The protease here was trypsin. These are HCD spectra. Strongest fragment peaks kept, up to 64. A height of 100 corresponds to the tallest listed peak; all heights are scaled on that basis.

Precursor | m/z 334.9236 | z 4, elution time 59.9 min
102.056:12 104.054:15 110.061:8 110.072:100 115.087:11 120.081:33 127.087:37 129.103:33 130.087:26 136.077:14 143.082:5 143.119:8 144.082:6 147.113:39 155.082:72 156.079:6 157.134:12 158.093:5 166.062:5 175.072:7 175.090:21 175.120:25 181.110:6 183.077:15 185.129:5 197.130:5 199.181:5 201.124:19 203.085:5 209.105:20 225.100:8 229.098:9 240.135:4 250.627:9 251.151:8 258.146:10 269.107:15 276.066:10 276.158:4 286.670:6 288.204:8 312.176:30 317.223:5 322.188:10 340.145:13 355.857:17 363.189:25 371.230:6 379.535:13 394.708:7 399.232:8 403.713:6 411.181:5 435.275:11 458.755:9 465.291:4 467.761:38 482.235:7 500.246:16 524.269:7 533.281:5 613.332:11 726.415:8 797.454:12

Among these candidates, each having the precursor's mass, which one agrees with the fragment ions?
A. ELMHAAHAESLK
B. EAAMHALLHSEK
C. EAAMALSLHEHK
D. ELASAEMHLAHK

The answer is B. The counts of b and y ions that match are 1 for A, 14 for B, 6 for C and 1 for D.

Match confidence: 0.99
Fragment annotation: Imm-H = 110.072; y(1) = 147.113; y(8)²⁺ = 467.761; y(1)-H2O = 129.103; y(8)³⁺ = 312.176; y(1)-NH3 = 130.087; y(3) = 363.189; int AM-CO = 175.090; int HA = 209.105; y(9)³⁺ = 355.857; y(4) = 500.246; Imm-M = 104.054; b(2)-H2O = 183.077; int MH = 269.107; y(10)³⁺ = 379.535; int AMH = 340.145; y(7) = 797.454; a(1) = 102.056; int AL-CO = 157.134; int AA-CO = 115.087; int HALL = 435.275; y(5) = 613.332; y(2)-H2O = 258.146; int HAL = 322.188; y(4)²⁺ = 250.627; y(8)-H2O²⁺ = 458.755; y(7)²⁺ = 399.232; int LH = 251.151; int HS = 225.100; y(6) = 726.415; y(4)-H2O = 482.235; int HA-CO = 181.110; int AM = 203.085; int AL = 185.129; y(9)²⁺ = 533.281; int AA = 143.082; int AAMH = 411.181; y(2) = 276.158